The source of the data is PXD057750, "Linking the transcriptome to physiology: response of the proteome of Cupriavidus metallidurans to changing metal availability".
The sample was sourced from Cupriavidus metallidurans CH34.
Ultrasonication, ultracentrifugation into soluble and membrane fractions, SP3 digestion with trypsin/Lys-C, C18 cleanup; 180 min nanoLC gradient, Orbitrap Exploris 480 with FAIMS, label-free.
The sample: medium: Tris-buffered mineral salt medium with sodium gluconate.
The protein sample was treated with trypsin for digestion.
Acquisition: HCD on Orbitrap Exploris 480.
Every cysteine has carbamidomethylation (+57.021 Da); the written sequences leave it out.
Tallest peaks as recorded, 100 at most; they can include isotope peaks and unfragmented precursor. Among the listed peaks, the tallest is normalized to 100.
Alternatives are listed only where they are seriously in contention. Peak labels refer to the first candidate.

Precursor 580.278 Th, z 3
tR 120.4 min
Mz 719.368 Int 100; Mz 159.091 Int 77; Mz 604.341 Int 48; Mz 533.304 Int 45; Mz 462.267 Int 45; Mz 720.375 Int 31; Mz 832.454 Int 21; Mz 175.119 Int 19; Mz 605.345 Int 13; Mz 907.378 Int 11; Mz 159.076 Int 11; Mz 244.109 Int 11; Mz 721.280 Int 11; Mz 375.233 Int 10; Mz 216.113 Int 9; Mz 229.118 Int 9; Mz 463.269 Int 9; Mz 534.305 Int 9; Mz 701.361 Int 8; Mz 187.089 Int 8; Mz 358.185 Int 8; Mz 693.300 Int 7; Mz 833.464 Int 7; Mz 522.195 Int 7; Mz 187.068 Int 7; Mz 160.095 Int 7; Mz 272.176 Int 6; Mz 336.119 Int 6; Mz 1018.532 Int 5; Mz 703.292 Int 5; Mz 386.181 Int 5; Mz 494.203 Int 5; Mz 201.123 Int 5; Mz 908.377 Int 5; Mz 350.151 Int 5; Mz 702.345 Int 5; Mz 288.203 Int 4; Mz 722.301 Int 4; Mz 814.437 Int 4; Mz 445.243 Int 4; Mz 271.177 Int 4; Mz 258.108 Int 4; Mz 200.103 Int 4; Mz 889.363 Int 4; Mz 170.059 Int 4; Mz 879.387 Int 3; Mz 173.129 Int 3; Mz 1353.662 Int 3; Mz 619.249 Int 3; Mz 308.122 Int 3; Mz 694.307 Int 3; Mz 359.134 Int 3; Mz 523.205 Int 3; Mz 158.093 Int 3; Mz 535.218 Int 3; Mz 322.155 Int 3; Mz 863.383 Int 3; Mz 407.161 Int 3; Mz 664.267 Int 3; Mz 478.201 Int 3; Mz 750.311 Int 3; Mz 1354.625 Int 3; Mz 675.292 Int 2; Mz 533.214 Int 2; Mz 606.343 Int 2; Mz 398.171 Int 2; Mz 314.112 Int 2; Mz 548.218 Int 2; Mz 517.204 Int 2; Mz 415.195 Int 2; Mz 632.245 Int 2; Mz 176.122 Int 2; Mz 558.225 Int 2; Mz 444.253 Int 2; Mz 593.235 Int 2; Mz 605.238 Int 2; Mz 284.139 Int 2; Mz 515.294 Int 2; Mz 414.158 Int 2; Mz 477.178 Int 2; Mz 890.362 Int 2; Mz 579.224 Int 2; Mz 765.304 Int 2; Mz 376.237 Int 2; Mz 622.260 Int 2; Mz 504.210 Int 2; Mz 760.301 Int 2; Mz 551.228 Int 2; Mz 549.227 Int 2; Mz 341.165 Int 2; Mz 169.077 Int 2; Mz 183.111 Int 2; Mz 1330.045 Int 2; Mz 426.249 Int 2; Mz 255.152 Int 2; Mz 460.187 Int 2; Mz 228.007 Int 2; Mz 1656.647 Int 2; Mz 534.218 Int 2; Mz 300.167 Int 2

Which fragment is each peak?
{"175.119": "y1+", "288.203": "y2+", "375.233": "y3+", "462.267": "y4+", "533.304": "y5+", "604.341": "y6+", "719.368": "y7+", "832.454": "y8+", "1018.532": "y9+", "200.103": "b3+", "386.181": "b4+", "558.225": "b6+", "907.378": "b8+", "158.093": "y1-NH3+", "271.177": "y2-NH3+", "444.253": "y4-H2O+", "445.243": "y4-NH3+", "515.294": "y5-H2O+", "701.361": "y7-H2O+", "702.345": "y7-NH3+", "814.437": "y8-H2O+", "889.363": "b8-H2O+", "358.185": "a4+", "159.076": "int. AS", "173.129": "int. SL-CO", "183.111": "int. SL-H2O", "201.123": "int. SL", "216.113": "int. GW-CO", "229.118": "int. ID", "244.109": "int. GW", "258.108": "int. DAA", "322.155": "int. YW-CO", "336.119": "int. N(deam)GY", "350.151": "int. YW", "359.134": "int. GWN(deam)", "415.195": "int. WID", "522.195": "int. WN(deam)GY", "159.091": "W immonium", "160.095": "W immonium isotope", "176.122": "y1+ isotope", "376.237": "y3+ isotope", "463.269": "y4+ isotope", "534.305": "y5+ isotope", "605.345": "y6+ isotope", "606.343": "y6+ 2nd isotope", "720.375": "y7+ isotope", "833.464": "y8+ isotope", "890.362": "b8-H2O+ isotope", "908.377": "b8+ isotope"}

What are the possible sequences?
1. AAGWN(deam)GYWIDAASSLR (0.98)

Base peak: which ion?
What appears at m/z 719.368 is y7+, namely the last 7 residues (DAASSLR), charge 1+.

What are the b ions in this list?
b3, b4, b6 and b8.

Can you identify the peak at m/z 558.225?
The ion observed at m/z 558.225 is b6+. It represents the first 6 residues (AAGWNG), charge 1+.